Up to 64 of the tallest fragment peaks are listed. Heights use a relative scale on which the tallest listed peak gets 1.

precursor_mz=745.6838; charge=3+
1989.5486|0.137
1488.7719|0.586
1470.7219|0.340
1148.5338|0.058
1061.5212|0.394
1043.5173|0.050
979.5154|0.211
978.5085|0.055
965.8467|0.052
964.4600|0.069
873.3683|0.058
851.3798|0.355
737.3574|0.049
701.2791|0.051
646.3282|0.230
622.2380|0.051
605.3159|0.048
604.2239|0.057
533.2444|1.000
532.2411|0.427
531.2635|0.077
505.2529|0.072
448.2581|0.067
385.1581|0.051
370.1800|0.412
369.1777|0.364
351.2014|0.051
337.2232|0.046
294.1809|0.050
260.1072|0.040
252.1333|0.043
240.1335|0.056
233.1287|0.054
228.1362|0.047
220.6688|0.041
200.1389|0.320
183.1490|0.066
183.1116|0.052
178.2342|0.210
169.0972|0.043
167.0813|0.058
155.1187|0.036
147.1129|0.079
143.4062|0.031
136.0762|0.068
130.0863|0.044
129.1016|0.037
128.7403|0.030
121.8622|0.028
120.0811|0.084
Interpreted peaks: y1 +K at 147.1129, y5 at 605.3159, y7 +N(deam)M at 851.3798, y8 +L at 964.4600, y9 +P at 1061.5212, y9^2 at 531.2635, y10 +S at 1148.5338, b2 +QM at 260.1072, b6 at 622.2380, b9 +PPG at 873.3683, y1-H2O at 129.1016, y1-NH3 at 130.0863, y9-H2O at 1043.5173, b6-H2O at 604.2239, b7-H2O at 701.2791, internal PPG at 252.1333
ID: QMSMGSPPGLTSPLN(deam)MSIEEK
Assignment confidence: probable, 85%
Other possibilities: anything else - unlikely, 15%
Mods: deamidation on N15
Formula: C93H155N23O34S3
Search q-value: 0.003
Neutral mass: 2234.030 Da

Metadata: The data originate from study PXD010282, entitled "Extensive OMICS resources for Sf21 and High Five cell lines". The study's record names Spodoptera frugiperda and Trichoplusia ni. Recorded for this sample: strain: High Five; material: cells; extract: tryptic peptides, high pH reversed-phase prefractionated; method: MaxQuant Andromeda peak list, HCD FTMS. Protease for the digest: trypsin. The software merged each recognised isotope cluster into one peak at charge 1.